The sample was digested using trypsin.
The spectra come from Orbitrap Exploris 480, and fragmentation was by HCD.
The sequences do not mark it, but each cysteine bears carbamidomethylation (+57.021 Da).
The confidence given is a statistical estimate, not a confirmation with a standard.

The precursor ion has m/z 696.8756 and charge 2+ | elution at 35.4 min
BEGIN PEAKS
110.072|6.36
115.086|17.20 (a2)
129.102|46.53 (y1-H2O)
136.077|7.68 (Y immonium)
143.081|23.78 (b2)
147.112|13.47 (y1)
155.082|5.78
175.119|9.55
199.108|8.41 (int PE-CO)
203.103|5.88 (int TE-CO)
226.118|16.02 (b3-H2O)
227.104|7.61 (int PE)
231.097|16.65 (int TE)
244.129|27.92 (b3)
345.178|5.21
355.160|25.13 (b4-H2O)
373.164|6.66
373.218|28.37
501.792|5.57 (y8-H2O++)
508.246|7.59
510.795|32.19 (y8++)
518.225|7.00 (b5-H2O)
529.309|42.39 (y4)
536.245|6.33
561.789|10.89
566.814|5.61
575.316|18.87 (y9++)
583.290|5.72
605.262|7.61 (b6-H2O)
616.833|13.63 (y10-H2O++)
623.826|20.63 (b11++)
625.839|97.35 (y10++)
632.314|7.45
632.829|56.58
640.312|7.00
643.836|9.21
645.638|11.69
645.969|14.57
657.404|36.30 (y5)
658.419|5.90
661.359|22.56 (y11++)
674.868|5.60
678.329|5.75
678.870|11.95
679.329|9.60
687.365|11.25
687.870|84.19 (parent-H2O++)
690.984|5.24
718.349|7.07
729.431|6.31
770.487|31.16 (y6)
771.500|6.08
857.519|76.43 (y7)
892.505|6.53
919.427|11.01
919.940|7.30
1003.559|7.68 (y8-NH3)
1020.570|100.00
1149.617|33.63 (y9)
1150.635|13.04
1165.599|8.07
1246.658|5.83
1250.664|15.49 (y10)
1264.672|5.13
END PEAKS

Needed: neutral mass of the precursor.
Using (m/z − 1.00728) × 2, the mass is 1391.737 Da.

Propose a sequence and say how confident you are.
AATEYSLKRPEK
Confidence: 99%

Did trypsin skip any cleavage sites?
Missed sites: 1, after K8.

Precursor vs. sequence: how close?
Error -3.0 ppm vs. calculated m/z 696.8777.